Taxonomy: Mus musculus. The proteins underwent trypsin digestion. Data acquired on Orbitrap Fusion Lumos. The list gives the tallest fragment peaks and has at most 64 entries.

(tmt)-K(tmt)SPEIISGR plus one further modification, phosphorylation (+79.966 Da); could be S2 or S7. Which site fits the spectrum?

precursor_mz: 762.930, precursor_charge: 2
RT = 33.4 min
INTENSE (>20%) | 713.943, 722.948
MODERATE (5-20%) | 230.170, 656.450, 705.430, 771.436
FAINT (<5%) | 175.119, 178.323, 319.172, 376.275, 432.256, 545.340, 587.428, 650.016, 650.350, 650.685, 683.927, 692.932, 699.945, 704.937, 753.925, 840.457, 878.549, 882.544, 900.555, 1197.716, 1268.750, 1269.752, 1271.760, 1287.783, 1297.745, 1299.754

The observation of y3 at 319.172, y5 at 545.340 and y7 at 771.436 is consistent with S2 and inconsistent with S7. Site assignment: S2 ((tmt)-K(tmt)S(ph)PEIISGR).

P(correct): 99%
Fragment assignments: 175.119 -> y1 | 319.172 -> y3 | 432.256 -> y4 | 545.340 -> y5 | 771.436 -> y7 | 587.428 -> b1 | 840.457 -> y8-H3PO4 | 656.450 -> b2-H3PO4 | 882.544 -> b4-H3PO4 | 713.943 -> prec-H3PO4++ | 753.925 -> prec-H2O++ | 230.170 -> tag ion